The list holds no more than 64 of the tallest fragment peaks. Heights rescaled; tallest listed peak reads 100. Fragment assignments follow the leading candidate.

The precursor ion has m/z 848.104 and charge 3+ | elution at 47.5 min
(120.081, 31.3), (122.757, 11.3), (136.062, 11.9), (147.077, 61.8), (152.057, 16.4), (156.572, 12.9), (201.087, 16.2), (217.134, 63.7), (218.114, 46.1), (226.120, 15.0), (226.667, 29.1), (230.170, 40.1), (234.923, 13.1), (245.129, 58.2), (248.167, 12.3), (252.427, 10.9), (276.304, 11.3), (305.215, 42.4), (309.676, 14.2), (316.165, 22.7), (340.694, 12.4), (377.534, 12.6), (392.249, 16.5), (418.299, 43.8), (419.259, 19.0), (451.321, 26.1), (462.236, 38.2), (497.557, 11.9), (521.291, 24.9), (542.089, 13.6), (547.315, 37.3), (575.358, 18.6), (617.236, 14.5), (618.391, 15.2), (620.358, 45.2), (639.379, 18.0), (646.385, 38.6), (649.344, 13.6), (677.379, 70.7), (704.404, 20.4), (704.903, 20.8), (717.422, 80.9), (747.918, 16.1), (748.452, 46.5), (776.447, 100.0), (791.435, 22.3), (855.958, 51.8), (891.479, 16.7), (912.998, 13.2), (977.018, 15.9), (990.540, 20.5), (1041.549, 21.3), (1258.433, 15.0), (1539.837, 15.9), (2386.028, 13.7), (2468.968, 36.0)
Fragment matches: imm. F (120.081), y1 (147.077), y2-NH3 (201.087), y2 (218.114), cleaved tag (305.215), internal-PFA (316.165), b1 (392.249), y4 (462.236), b2 (521.291), b5^2 (575.358), b7^2 (704.404), b7^2 M+1 (704.903), b8^2 (747.918), b9^2 (791.435), b10^2 (855.958), b12^2 (977.018)
Best hit: [TMTpro]-SEPVK[TMTpro]EESSELEQPFAQ, probability 99%
Mods: a TMTpro tag on the N-terminus and a TMTpro tag on K5
Calculated monoisotopic mass: 2541.3096 Da
Explained intensity: 30%
Backbone bonds with an ion: 11 of 16
Cleavage: one end was not made by the enzyme

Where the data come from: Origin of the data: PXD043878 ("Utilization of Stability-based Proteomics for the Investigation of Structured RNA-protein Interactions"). The sample analysed here came from Homo sapiens. The sample: strain: LNCaP; material: nuclear lysate. Protein cleavage by trypsin. Precursors were fragmented using HCD; instrument: Orbitrap Exploris 480.